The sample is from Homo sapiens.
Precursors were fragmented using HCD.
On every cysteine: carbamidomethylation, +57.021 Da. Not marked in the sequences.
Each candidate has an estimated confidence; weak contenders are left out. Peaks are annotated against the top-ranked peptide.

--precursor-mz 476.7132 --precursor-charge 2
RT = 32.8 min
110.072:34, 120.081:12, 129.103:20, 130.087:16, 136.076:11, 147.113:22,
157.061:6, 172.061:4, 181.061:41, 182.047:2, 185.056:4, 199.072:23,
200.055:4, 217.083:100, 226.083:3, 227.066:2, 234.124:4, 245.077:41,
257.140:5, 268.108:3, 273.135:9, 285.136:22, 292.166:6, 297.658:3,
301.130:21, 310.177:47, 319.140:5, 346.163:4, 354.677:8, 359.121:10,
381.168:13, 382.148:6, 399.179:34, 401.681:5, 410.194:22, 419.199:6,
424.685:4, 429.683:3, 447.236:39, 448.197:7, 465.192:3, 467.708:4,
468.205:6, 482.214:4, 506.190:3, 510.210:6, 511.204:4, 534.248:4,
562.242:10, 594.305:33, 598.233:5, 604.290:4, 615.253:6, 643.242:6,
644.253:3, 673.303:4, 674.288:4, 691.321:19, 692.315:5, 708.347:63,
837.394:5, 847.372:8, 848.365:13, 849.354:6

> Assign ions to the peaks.
  147.113 y(1)
  310.177 y(2)
  447.236 y(3)
  594.305 y(4)
  297.658 y(4)(2+)
  708.347 y(5)
  354.677 y(5)(2+)
  837.394 y(6)
  419.199 y(6)(2+)
  245.077 b(2)
  359.121 b(3)
  506.190 b(4)
  643.242 b(5)
  129.103 y(1)-H2O
  130.087 y(1)-NH3
  292.166 y(2)-H2O
  691.321 y(5)-NH3
  346.163 y(5)-NH3(2+)
  410.194 y(6)-H2O(2+)
  227.066 b(2)-H2O
  217.083 a(2)
  615.253 a(5)
  467.708 prec-H2O(2+)
  257.140 int(FH-CO)
  273.135 int(HY-CO)
  285.136 int(FH)
  301.130 int(HY)
  399.179 int(NFH)
  448.197 int(FHY)
  562.242 int(NFHY)
  110.072 Imm-H
  120.081 Imm-F
  136.076 Imm-Y

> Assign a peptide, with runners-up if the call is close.
DENFHYK (confidence 0.99)